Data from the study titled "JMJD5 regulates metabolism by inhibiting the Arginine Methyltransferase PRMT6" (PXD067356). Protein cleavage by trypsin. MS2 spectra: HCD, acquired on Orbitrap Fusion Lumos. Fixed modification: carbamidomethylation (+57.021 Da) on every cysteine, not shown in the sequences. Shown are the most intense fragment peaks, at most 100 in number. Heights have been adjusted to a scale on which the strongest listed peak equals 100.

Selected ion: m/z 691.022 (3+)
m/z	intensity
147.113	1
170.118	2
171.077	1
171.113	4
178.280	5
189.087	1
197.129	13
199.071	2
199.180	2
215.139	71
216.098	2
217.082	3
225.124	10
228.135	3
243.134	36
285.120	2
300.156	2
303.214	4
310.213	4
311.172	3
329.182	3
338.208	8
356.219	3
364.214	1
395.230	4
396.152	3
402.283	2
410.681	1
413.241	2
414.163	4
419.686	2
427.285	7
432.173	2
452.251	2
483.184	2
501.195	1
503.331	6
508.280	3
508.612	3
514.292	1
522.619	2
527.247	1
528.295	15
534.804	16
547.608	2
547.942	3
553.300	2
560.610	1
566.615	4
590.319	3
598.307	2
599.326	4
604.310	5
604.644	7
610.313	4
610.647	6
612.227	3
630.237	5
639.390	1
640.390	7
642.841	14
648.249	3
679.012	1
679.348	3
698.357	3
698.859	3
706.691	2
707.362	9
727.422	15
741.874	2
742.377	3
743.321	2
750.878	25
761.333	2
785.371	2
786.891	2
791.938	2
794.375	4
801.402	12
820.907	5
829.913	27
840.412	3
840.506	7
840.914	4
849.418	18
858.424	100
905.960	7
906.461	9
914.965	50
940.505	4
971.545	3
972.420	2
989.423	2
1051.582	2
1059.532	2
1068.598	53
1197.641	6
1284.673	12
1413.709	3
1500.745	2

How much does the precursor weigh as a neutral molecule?
M = (m/z − 1.00728) × 3 = 2070.044 Da.

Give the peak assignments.
m/z 858.424: y16++
m/z 215.139: a2
m/z 1068.598: y9
m/z 914.965: y17++
m/z 243.134: b2
m/z 829.913: y15++
m/z 750.878: y13++
m/z 849.418: y16-H2O++
m/z 534.804: y9++
m/z 727.422: y6
m/z 642.841: y11++
m/z 801.402: y14++
m/z 1284.673: y11
m/z 225.124: b2-H2O
m/z 707.362: y12++
m/z 906.461: y17-NH3++
m/z 338.208: b3-H2O
m/z 640.390: y5
m/z 905.960: y17-H2O++
m/z 840.506: y7
m/z 610.647: y17+++ iso1
m/z 503.331: y4
m/z 1197.641: y10
m/z 820.907: y15-H2O++
m/z 395.230: b4-H2O
m/z 599.326: y10++
m/z 610.313: y17+++
m/z 171.113: int IG
m/z 303.214: y2
m/z 217.082: int SE
m/z 356.219: b3
m/z 698.859: y12-H2O++ iso1
m/z 971.545: y8
m/z 698.357: y12-H2O++
m/z 742.377: y13-H2O++ iso1
m/z 329.182: int IGGT
m/z 228.135: int IGG
m/z 1413.709: y12
m/z 590.319: y10-H2O++
m/z 199.071: int SE-H2O
m/z 216.098: int GGT
m/z 402.283: y3
m/z 1051.582: y9-NH3
m/z 452.251: b5-H2O
m/z 741.874: y13-H2O++
m/z 553.300: b6-H2O
m/z 1500.745: y13
m/z 413.241: b4
m/z 171.077: int TS-H2O
m/z 189.087: int TS
m/z 147.113: y1
m/z 364.214: y6++

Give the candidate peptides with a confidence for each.
EIIGGTSESEPMLSHTVRK, very high, 99%